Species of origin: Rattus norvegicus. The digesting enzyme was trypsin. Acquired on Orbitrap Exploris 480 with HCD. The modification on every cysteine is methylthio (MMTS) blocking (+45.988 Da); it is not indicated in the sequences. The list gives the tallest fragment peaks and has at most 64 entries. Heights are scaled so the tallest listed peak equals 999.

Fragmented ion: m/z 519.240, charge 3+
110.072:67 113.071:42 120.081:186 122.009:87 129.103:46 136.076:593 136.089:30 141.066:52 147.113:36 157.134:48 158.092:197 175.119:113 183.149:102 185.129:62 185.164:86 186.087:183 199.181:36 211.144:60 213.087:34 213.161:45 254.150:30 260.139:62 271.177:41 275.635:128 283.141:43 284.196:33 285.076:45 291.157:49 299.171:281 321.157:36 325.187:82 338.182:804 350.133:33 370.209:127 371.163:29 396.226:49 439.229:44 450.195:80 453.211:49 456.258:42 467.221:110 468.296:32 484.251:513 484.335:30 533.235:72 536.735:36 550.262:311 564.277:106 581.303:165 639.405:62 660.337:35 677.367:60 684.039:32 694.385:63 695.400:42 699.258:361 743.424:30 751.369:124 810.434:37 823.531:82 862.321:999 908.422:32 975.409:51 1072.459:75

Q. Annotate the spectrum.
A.
mz,ion
175.119,y1 +R
338.182,y2 +Y
453.211,y3 +D
550.262,y4 +P
275.635,y4++
699.258,y5 +C
350.133,y5++
862.321,y6 +Y
975.409,y7 +L
1072.459,y8 +P
536.735,y8++
186.087,b2 +NA
299.171,b3 +L
370.209,b4 +A
484.251,b5 +N
581.303,b6 +P
694.385,b7 +L
321.157,y2-NH3
533.235,y4-NH3
467.221,b5-NH3
564.277,b6-NH3
677.367,b7-NH3
158.092,a2
271.177,a3
456.258,a5
157.134,internal-AL-CO
183.149,internal-PL-CO
185.129,internal-AL
211.144,internal-PL
213.087,internal-PD
283.141,internal-ANP
325.187,internal-NPL
396.226,internal-LANP
136.076,imm. Y

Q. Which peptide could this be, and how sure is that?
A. NALANPLYCPDYR (99%)

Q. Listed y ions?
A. y1, y2, y3, y4, y5, y6, y7 and y8.

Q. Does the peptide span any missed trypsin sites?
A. None present.

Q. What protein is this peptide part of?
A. Cytochrome b-c1 complex subunit 2, mitochondrial (Uqcrc2, P32551), residues 183 to 195.

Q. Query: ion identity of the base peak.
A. The ion y6 gives the peak at m/z 862.321; it corresponds to the last 6 residues (YCPDYR), charge 1+.